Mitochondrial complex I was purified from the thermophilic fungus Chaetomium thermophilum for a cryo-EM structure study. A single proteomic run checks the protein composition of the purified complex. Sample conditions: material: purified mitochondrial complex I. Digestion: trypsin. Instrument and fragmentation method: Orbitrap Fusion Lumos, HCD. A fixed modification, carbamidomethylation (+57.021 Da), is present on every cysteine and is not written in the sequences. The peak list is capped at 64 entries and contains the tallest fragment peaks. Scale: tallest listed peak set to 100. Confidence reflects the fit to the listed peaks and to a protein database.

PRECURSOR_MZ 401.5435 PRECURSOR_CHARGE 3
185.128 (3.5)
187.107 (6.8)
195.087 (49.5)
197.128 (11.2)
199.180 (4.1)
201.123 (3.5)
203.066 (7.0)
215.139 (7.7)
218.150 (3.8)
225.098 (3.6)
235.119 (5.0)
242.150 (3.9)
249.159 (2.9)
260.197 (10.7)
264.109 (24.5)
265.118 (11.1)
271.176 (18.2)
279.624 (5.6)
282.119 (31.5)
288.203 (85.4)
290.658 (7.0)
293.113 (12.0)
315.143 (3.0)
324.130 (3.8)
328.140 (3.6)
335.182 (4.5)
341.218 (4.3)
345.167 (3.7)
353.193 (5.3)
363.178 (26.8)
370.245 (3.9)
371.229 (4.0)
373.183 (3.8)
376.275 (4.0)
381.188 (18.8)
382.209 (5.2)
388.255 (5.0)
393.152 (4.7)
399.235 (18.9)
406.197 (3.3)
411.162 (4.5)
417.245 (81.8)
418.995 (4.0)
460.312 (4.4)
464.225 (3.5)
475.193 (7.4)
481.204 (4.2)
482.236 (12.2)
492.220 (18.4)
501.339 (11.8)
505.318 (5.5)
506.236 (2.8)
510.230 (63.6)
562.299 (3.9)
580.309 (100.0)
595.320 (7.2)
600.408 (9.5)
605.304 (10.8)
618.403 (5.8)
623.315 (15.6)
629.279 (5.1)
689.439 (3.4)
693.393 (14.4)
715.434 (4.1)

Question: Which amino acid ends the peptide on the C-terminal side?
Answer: Residue: arginine (R).

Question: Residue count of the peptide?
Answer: The peptide has 10 residues.

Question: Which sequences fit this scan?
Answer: GHSVEIYELR [0.99]

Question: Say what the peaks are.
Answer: 187.107 int SV, 195.087 b2, 225.098 int HS, 264.109 b3-H2O, 265.118 int YE-CO, 271.176 y2-NH3, 282.119 b3, 288.203 y2, 290.658 y4(2+), 293.113 int YE, 353.193 a4, 363.178 b4-H2O, 381.188 b4, 399.235 y3-H2O, 406.197 int EIY, 417.245 y3, 482.236 a5, 492.220 b5-H2O, 510.230 b5, 562.299 y4-H2O, 580.309 y4, 595.320 a6, 605.304 b6-H2O, 623.315 b6, 693.393 y5

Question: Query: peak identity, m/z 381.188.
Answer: m/z 381.188 is identified as b4, representing the first 4 residues (GHSV), charge 1+.

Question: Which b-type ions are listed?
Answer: b2, b3, b4, b5 and b6.

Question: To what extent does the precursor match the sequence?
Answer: Using the theoretical m/z of 401.5437, one obtains an error of -0.4 ppm.

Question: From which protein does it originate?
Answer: Kynurenine 3-monooxygenase (BNA4, G0S2M8, Chaetomium thermophilum), residues 27 to 36.